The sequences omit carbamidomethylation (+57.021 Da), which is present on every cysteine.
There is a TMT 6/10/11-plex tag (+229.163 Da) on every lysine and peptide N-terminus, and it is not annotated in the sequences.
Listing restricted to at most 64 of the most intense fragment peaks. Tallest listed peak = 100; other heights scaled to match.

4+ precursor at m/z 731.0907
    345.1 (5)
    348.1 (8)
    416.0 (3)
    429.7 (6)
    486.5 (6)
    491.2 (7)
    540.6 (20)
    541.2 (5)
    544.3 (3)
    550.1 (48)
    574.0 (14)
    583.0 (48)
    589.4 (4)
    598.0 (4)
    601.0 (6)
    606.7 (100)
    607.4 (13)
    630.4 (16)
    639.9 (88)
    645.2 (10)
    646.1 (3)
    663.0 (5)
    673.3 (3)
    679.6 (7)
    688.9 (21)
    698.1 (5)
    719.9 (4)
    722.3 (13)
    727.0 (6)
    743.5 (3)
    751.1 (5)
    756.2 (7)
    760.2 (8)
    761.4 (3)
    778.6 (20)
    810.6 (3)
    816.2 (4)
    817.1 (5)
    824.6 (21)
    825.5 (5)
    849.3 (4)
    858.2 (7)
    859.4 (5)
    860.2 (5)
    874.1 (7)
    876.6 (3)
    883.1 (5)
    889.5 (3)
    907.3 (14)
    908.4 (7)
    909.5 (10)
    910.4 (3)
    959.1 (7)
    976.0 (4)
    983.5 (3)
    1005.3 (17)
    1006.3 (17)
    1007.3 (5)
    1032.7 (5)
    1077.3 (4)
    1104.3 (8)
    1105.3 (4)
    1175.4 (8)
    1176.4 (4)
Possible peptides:
* DVHNYLSHEEGHVAVFDAT[Phospho]NTTR | 70%
* DVHNYLSHEEGHVAVFDATNT[Phospho]TR | 15%
* DVHNYLSHEEGHVAVFDATNTT[Phospho]R | 15%
The fragments leave the site open.
Source protein: 6-phosphofructo-2-kinase/fructose-2,6-bisphosphatase 1 (PFKFB1, P16118) | Protein positions: 115-137 | Taxon: Homo sapiens | Observed mass: 2920.334 Da
Ion assignments, taking the likeliest candidate:
mz,ion
491.2,y4
858.2,y7
1005.3,y8
1104.3,y9
1175.4,y10
976.0,y17^2
345.1,b1
824.6,b12^2
550.1,b12^3
583.0,b13^3
909.5,b14^2
606.7,b14^3
959.1,b15^2
639.9,b15^3
574.0,y5-H3PO4
645.2,y6-H3PO4
760.2,y7-H3PO4
907.3,y8-H3PO4
1077.3,y10-H3PO4
983.5,y18-H3PO4^2
778.6,b19-H3PO4^3
688.9,b16^3 or y18^3
646.1,y6-H3PO4 iso1
761.4,y7-H3PO4 iso1
908.4,y8-H3PO4 iso1
1105.3,y9 iso1
1176.4,y10 iso1

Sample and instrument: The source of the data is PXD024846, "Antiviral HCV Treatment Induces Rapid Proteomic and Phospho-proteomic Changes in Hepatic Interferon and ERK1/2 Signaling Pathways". Sample organism: Homo sapiens. The sample: material: liver biopsy; clinical group: chronic hepatitis C virus infection; treatment: before and after direct-acting antiviral therapy mixed in TMT plex. Measurements were performed with Orbitrap Fusion as the instrument. The fragment scans are low resolution (about ±0.5 m/z).